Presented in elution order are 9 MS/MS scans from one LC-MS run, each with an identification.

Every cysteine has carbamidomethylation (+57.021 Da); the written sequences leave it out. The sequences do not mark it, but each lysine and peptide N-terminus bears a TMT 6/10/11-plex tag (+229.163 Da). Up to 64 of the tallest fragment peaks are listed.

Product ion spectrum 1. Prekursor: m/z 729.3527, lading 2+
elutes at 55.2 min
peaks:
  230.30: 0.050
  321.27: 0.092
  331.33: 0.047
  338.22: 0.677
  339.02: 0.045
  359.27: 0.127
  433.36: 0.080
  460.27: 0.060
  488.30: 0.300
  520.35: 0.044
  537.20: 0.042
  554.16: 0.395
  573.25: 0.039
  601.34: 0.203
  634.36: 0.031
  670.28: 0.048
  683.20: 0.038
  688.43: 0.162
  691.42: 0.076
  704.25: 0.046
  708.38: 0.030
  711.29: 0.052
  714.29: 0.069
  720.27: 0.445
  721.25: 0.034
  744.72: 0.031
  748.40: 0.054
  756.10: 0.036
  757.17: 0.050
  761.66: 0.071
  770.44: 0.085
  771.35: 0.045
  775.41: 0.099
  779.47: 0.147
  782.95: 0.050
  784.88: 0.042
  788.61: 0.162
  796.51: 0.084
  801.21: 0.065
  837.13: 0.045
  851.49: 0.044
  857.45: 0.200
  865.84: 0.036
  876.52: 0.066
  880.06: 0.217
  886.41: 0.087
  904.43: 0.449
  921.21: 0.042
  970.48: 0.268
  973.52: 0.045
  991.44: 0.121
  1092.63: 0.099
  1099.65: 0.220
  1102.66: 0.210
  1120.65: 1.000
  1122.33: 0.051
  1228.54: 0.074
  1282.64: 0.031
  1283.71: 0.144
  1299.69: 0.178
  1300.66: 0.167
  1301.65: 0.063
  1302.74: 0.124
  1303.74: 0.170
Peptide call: EEISSESEYR
Probability correct: 0.99
Other contenders: -
Bonds covered: 9 of 9 | Protein match: P protein (PAPYR_8944, A0ABQ8U9I5) | Location: 20-29 | Order not shown by the fragments: none
Peak assignments: y2-NH3 (321.27); a1 (331.33); y2 (338.22); b1 (359.27); a2 (460.27); b2 (488.30); y4-NH3 (537.20); y4 (554.16); b3 (601.34); b4 (688.43); precursor-H2O^2 (720.27); y6 (770.44); y6 iso1 (771.35); b5 (775.41); y7 (857.45); a6 (876.52); b6-H2O (886.41); b6 (904.43); y8 (970.48); b7-H2O (973.52); b7 (991.44); y9 (1099.65); b8-H2O (1102.66); b8 (1120.65); b9 (1283.71)

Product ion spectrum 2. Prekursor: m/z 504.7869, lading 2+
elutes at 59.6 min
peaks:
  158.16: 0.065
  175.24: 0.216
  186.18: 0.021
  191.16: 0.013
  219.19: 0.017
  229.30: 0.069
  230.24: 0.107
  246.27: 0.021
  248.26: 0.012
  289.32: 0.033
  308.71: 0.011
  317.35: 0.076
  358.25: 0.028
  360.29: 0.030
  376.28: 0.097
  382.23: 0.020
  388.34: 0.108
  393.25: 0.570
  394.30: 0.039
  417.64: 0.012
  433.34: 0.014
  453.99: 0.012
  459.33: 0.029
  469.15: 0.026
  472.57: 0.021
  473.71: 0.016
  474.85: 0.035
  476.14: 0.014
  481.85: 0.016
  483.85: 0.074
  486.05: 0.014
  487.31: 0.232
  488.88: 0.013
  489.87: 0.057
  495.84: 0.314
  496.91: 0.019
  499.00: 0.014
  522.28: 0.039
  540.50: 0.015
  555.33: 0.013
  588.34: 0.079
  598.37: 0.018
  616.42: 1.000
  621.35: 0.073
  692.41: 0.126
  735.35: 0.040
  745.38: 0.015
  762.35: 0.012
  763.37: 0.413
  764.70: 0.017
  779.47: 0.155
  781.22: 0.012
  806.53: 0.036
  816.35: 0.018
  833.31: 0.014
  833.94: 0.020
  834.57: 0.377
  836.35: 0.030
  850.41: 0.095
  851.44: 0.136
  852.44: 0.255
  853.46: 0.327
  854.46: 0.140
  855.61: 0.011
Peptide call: SAVEFAR
Probability correct: 0.99
Other contenders: -
Bonds covered: 6 of 6 | Protein match: Duf1000 Domain of Thioredoxin-Li 1 (PAPYR_4076, A0ABQ8UNG1) | Location: 480-486 | Order not shown by the fragments: none
Peak assignments: y1-NH3 (158.16); y1 (175.24); y2 (246.27); a1 (289.32); b1 (317.35); a2 (360.29); y3-NH3 (376.28); b2 (388.34); y3 (393.25); y3 iso1 (394.30); a3 (459.33); b3 (487.31); precursor-H2O^2 (495.84); y4 (522.28); a4 (588.34); b4 (616.42); y5 (621.35); y6 (692.41); b5 (763.37); a6 (806.53); b6 (834.57)

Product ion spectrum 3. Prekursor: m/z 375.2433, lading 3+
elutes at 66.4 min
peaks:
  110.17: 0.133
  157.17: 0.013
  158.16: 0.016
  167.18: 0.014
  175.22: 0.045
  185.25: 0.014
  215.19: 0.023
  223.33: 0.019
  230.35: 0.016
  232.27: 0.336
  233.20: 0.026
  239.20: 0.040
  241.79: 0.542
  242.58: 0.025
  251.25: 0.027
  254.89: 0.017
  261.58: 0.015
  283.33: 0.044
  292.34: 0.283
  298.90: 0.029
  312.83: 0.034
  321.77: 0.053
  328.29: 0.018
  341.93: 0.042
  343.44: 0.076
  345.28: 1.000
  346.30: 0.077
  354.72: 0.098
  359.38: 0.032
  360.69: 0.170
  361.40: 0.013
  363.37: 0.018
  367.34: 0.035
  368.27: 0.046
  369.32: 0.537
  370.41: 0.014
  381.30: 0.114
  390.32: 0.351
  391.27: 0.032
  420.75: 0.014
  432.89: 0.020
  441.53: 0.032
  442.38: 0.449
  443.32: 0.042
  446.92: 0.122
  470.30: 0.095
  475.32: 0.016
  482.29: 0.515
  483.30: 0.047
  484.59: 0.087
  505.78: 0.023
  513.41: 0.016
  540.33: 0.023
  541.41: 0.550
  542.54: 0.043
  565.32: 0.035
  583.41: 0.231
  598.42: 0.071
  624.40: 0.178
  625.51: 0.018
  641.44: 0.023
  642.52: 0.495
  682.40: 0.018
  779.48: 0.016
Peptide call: LVVTHLGR
Probability correct: 0.99
Other contenders: -
Bonds covered: 7 of 7 | Protein match: CCT-theta (PAPYR_2880, A0ABQ8UNA1) | Location: 43-50 | Order not shown by the fragments: none
Peak assignments: immonium H (110.17); y1 (175.22); y2-NH3 (215.19); y2 (232.27); y4^2 (241.79); y5^2 (292.34); b4-H2O^2 (312.83); b4^2 (321.77); y6^2 (341.93); b1 (343.44); y3 (345.28); precursor-H2O^3 (369.32); b5-H2O^2 (381.30); b5^2 (390.32); b2 (442.38); b2 iso1 (443.32); b6^2 (446.92); y4 (482.29); y4 iso1 (483.30); b3 (541.41); b3 iso1 (542.54); y5 (583.41); b4-H2O (624.40); b4-H2O iso1 (625.51); b4 (642.52)

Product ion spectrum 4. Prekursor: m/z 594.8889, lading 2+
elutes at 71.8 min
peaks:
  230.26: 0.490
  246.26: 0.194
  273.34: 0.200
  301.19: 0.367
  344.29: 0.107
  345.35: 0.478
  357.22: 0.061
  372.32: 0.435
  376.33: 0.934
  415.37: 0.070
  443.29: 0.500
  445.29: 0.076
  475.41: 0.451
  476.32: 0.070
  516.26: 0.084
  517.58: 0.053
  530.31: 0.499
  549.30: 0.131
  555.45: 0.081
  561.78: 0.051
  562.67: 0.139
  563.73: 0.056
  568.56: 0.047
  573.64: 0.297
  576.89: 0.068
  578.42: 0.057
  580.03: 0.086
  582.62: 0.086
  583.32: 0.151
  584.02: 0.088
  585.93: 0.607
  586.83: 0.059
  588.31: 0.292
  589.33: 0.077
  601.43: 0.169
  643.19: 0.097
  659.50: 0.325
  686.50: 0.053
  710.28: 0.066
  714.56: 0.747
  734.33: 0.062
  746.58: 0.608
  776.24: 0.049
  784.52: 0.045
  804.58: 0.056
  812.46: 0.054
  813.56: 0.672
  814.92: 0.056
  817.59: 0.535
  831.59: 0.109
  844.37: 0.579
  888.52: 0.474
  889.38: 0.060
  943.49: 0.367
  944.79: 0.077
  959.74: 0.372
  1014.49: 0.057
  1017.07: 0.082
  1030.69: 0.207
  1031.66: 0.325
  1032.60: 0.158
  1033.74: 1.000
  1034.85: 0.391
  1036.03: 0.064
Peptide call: AAASALVK
Probability correct: 0.99
Other contenders: -
Bonds covered: 7 of 7 | Protein match: Transcription initiation factor TFIID subunit 5 (PAPYR_3374, A0ABQ8UMF0) | Location: 614-621 | Order not shown by the fragments: none
Peak assignments: a1 (273.34); b1 (301.19); a2 (344.29); b2 (372.32); y1 (376.33); a3 (415.37); b3 (443.29); y2 (475.41); y2 iso1 (476.32); b4 (530.31); b5-H2O (583.32); precursor-H2O^2 (585.93); b5 (601.43); y4 (659.50); a6 (686.50); b6 (714.56); y5 (746.58); b7 (813.56); y6 (817.59); y7 (888.52); y7 iso1 (889.38)

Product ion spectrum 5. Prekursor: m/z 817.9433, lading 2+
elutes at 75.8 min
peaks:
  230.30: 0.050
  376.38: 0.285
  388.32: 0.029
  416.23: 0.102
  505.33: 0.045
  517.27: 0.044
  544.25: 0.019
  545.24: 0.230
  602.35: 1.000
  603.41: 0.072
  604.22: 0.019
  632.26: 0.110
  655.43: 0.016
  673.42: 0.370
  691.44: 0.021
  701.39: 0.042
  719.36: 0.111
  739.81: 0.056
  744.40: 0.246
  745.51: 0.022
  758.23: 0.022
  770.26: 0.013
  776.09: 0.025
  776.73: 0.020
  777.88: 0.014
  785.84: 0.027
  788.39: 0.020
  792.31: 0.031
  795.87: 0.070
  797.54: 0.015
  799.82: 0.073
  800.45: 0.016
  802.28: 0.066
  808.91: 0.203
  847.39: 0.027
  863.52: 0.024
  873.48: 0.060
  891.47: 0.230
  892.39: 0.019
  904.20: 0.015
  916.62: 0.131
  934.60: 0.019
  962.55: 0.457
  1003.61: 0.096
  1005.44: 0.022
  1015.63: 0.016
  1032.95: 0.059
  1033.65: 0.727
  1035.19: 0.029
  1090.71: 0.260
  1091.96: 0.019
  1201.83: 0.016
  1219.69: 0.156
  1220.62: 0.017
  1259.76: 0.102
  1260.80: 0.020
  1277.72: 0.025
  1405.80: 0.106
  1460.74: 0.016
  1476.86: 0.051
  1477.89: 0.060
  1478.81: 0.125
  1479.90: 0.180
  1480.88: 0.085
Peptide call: WESSTAAAPEK
Probability correct: 0.99
Other contenders: -
Bonds covered: 9 of 10 | Protein match: Mast cell surface antigen-1 (PAPYR_2747, A0ABQ8UVW8) | Location: 577-587 | Order not shown by the fragments: T5-A6
Peak assignments: y1 (376.38); a1 (388.32); b1 (416.23); y2 (505.33); a2 (517.27); b2 (545.24); y3 (602.35); y3 iso1 (603.41); b3 (632.26); y4 (673.42); a4 (691.44); b4-H2O (701.39); b4 (719.36); y5 (744.40); y5 iso1 (745.51); y6-H2O (797.54); b5-H2O (802.28); precursor-H2O^2 (808.91); a6 (863.52); b6-H2O (873.48); b6 (891.47); b6 iso1 (892.39); y7 (916.62); b7 (962.55); y8 (1003.61); b8 (1033.65); y9 (1090.71); y10 (1219.69); y10 iso1 (1220.62); b10 (1259.76); b10 iso1 (1260.80)

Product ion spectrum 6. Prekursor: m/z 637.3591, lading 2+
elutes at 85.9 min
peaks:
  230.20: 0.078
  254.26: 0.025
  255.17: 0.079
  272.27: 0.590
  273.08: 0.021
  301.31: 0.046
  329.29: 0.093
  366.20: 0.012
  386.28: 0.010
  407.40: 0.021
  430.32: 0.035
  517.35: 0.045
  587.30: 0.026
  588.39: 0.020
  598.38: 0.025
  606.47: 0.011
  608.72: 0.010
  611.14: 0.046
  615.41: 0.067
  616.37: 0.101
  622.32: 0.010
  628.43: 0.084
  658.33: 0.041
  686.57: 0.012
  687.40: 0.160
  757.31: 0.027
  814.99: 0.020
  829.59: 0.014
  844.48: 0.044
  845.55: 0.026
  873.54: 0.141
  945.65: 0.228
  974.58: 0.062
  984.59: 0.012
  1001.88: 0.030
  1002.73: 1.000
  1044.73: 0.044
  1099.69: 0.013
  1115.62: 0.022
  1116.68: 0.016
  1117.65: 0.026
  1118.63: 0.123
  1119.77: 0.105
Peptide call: VTSVAWEPR
Probability correct: 0.99
Other contenders: -
Bonds covered: 8 of 8 | Protein match: Eukaryotic translation initiation factor 3 subunit B (PAPYR_5684, A0ABQ8UJ95) | Location: 457-465 | Order not shown by the fragments: none
Peak assignments: y2-H2O (254.26); y2-NH3 (255.17); y2 (272.27); a1 (301.31); b1 (329.29); b2 (430.32); b3 (517.35); y4 (587.30); b4-H2O (598.38); b4 (616.37); precursor-H2O^2 (628.43); y5 (658.33); b5 (687.40); y6 (757.31); y7 (844.48); b6 (873.54); y8 (945.65); a7 (974.58); b7-H2O (984.59); b7 (1002.73); b8 (1099.69)

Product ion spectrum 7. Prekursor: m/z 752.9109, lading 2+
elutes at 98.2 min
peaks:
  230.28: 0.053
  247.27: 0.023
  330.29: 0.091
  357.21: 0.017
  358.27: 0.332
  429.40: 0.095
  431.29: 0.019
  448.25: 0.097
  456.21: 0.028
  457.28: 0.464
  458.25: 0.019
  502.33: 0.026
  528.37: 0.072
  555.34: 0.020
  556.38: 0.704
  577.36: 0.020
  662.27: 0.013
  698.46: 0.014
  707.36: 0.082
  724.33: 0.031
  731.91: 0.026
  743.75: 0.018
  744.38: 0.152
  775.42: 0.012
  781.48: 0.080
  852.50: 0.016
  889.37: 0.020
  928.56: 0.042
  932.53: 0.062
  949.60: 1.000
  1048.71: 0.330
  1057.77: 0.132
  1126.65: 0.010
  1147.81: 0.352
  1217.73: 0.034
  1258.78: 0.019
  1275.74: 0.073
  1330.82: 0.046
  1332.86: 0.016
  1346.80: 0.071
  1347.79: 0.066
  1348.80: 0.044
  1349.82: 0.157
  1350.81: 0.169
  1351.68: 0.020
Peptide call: QVVPQFECLR
Probability correct: 0.99
Other contenders: -
Bonds covered: 8 of 9 | Protein match: C2H2-type domain-containing protein (PAPYR_4384, A0ABQ8UMF1) | Location: 16-25 | Order not shown by the fragments: P4-Q5
Peak assignments: a1 (330.29); b1 (358.27); a2 (429.40); y3 (448.25); b2 (457.28); b2 iso1 (458.25); a3 (528.37); b3 (556.38); y4 (577.36); y5-NH3 (707.36); y5 (724.33); b5 (781.48); b6 (928.56); y7-NH3 (932.53); y7 (949.60); y8 (1048.71); b7 (1057.77); y9 (1147.81); b8 (1217.73); b9 (1330.82)

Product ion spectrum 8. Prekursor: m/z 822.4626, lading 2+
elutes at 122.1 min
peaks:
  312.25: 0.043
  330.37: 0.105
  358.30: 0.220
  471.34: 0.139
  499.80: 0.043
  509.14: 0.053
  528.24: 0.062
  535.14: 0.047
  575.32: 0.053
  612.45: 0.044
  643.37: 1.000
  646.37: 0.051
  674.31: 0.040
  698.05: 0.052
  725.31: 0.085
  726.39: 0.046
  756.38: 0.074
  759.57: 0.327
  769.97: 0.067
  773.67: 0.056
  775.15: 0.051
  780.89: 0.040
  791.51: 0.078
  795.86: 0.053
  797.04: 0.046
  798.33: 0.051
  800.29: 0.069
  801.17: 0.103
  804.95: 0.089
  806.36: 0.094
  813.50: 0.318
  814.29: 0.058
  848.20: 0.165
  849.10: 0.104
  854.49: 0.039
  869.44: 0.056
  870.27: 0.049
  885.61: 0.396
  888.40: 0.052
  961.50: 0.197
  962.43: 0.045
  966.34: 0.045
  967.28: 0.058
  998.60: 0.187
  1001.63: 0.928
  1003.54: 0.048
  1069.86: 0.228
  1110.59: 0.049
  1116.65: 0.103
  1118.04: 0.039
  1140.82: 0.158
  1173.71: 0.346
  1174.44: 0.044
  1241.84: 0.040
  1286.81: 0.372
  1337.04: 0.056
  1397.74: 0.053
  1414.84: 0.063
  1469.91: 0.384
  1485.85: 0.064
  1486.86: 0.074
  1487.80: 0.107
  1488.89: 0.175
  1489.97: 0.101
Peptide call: QLGDLELAATLDR
Probability correct: 0.99
Other contenders: -
Bonds covered: 10 of 12 | Protein match: Phospholipase A-2-activating protein (PAPYR_5636, A0ABQ8UKC3) | Location: 784-796 | Order not shown by the fragments: L5-E6, L11-D12
Peak assignments: a1 (330.37); b1 (358.30); b2 (471.34); y5 (575.32); b4 (643.37); y6 (646.37); y7 (759.57); precursor-H2O^2 (813.50); b6 (885.61); b7 (998.60); y9 (1001.63); b8 (1069.86); y10 (1116.65); b9 (1140.82); y11 (1173.71); b10 (1241.84); y12 (1286.81); b12 (1469.91)

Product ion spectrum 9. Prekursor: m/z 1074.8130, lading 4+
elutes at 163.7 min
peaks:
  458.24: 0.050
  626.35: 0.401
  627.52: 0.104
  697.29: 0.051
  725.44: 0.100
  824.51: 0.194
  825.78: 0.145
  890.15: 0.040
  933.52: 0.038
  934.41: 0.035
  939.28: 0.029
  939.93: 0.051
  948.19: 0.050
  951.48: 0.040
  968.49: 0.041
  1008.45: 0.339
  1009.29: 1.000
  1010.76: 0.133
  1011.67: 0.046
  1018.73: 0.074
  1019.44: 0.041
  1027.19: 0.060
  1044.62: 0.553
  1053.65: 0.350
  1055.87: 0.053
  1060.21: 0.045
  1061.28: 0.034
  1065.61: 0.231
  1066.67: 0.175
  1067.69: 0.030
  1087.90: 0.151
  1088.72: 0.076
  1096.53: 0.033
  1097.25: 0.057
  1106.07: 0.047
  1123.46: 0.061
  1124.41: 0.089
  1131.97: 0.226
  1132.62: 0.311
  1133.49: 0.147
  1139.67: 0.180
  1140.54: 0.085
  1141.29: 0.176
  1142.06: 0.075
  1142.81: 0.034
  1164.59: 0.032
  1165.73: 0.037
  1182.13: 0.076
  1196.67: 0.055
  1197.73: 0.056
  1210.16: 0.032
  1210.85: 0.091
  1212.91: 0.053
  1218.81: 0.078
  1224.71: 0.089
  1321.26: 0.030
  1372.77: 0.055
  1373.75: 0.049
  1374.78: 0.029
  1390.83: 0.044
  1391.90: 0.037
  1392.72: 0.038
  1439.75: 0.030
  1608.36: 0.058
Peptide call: DLPGLVWEGPVQEEVGTSSAPDPAVVATTVPLASAPPQER
Probability correct: 0.90
Other contenders: -
Bonds covered: 15 of 39 | Protein match: Peptide-N-asparagine amidase (PAPYR_2577, A0ABQ8UPM8) | Location: 120-159 | Order not shown by the fragments: D1-L2, P3-L5, P10-V11, Q12-V15, G16-S18, S19-A20, P21-T29, L32-S34, P36-R40
Peak assignments: b2 (458.24); y5 (626.35); y5 iso1 (627.52); y6 (697.29); b5 (725.44); b6 (824.51); y9-NH3 (951.48); y9 (968.49); y20^2 (1008.45); b7 (1010.76); b7 iso1 (1011.67); y10 (1065.61); y10 iso1 (1066.67); y22^2 (1087.90); b20-H2O^2 (1131.97); b8 (1139.67); b8 iso1 (1140.54); b20^2 (1141.29); y11 (1164.59); b9 (1196.67); y25^2 (1210.16); b11 (1392.72)

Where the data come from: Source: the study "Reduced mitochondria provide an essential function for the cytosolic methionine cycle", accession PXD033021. The sample was sourced from Paratrimastix pyriformis. Peptides were produced with trypsin as the protease. Tandem mass spectra were obtained on Orbitrap Fusion by means of CID fragmentation. Fragment masses are of low resolution, good to about 0.5 m/z.